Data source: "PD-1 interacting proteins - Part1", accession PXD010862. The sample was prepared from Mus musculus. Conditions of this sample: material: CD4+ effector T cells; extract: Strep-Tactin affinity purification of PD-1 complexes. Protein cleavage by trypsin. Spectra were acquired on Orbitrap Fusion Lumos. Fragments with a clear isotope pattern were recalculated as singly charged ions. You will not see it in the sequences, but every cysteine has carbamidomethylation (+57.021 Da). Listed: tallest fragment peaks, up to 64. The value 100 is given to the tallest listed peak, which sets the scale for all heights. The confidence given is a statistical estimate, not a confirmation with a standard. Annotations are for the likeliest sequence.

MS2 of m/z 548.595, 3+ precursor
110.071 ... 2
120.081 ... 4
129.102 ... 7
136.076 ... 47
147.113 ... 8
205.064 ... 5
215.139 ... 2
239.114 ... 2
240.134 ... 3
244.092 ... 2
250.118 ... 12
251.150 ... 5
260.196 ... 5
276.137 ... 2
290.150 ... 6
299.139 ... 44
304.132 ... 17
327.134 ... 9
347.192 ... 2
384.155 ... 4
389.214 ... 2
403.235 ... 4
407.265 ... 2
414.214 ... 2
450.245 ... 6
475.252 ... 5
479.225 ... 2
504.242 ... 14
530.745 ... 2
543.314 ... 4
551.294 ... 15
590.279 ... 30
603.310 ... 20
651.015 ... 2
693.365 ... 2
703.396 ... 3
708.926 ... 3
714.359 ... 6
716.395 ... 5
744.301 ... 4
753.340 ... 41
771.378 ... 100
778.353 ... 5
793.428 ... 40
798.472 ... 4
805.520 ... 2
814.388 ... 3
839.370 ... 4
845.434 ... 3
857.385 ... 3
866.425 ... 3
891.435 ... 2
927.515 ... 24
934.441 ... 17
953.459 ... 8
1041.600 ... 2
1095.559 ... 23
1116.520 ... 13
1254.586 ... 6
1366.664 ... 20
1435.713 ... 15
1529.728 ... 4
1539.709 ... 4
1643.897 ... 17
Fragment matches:
ion	m/z
y1	147.113
y3	347.192
y4	475.252
y5	590.279
y6	753.340
y7	866.425
y8	953.459
y9	1116.520
y11	1366.664
y12	1529.728
b6	778.353
b7	891.435
y1-18	129.102
a2	250.118
int(YLH)	414.214
imm H	110.071
imm Y	136.076
Potential peptides: {"NYLHYSLYDQAEK": "confident"}
Modified residues: none
Monoisotopic mass: 1642.7627 Da
Cleavages seen: 10 of 12
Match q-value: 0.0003
From protein: 26S proteasome non-ATPase regulatory subunit 3 (Psmd3, P14685)
Location: 253-265
Residues the ladder does not order: L3-H4, A11-E12